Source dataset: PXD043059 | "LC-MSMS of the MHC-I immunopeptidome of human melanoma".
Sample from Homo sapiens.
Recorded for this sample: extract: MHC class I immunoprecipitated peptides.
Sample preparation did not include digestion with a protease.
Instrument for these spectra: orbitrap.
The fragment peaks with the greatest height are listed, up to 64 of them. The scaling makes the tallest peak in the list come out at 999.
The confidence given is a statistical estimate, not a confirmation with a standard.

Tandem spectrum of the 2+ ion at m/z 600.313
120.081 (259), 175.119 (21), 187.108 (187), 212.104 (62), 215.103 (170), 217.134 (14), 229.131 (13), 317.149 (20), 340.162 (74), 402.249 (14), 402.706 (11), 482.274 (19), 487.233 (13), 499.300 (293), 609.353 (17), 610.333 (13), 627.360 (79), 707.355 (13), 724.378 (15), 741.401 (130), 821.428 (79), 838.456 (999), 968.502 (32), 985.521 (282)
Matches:
  DVFPNQPGGIR: very strong
Monoisotopic mass: 1198.6095 Da
Explained intensity: 97%
Bonds covered: 7 of 10
Observed mass: 1198.611 Da
Interpreted peaks: 120.08 is imm(F) | 175.12 is y(1) | 187.11 is a(2) | 212.10 is int(PN) | 215.10 is b(2) | 340.16 is int(PNQ) | 402.25 is y(4) | 482.27 is y(5)-NH3 | 487.23 is int(FPNQ) | 499.30 is y(5) | 610.33 is y(6)-NH3 | 627.36 is y(6) | 724.38 is y(7)-NH3 | 741.40 is y(7) | 821.43 is y(8)-NH3 | 838.46 is y(8) | 968.50 is y(9)-NH3 | 985.52 is y(9)